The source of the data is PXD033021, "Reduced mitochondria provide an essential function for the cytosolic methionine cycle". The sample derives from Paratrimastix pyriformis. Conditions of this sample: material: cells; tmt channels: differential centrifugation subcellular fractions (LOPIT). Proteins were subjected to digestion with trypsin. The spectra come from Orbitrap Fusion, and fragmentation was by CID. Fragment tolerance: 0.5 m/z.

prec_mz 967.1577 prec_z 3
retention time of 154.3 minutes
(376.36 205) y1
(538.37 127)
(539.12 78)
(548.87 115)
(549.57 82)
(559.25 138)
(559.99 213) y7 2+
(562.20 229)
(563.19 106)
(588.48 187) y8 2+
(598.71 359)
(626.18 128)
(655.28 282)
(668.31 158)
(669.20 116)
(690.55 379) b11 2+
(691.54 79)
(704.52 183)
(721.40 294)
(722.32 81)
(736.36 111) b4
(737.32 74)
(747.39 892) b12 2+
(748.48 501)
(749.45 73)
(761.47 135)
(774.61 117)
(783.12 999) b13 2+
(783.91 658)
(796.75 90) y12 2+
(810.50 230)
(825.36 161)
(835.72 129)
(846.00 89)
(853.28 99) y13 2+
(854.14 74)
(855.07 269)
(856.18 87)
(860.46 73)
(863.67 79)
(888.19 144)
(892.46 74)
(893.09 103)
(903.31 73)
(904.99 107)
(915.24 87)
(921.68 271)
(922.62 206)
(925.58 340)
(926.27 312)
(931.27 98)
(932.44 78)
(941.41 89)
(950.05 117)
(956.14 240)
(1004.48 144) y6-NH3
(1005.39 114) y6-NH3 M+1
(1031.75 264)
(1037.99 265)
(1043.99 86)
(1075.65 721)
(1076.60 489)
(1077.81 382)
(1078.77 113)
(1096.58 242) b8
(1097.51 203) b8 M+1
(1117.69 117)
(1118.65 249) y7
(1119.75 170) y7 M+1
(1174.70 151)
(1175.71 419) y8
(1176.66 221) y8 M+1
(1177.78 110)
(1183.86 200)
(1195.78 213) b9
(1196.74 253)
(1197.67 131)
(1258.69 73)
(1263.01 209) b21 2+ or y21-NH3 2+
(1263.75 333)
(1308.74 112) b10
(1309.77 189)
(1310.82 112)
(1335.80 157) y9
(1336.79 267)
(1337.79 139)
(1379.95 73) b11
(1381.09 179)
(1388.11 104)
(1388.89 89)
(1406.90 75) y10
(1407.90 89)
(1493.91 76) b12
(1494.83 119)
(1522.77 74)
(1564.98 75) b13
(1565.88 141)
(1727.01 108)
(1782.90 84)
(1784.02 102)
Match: (tmt)-EFTEFGGVVLANAC(cam)GPC(cam)IGQ(deam)WK(tmt) (probable, 95%)
PTMs: a TMT 6/10/11-plex tag on the N-terminus, carbamidomethylation on C14, carbamidomethylation on C17, deamidation on Q20 and a TMT 6/10/11-plex tag on K22; Formula: C125[13C]8H201N29[15N]2O37S2; Calculated mass: 2898.4450 Da; Intensity explained: 31%; Precursor neutral mass: 2898.451 Da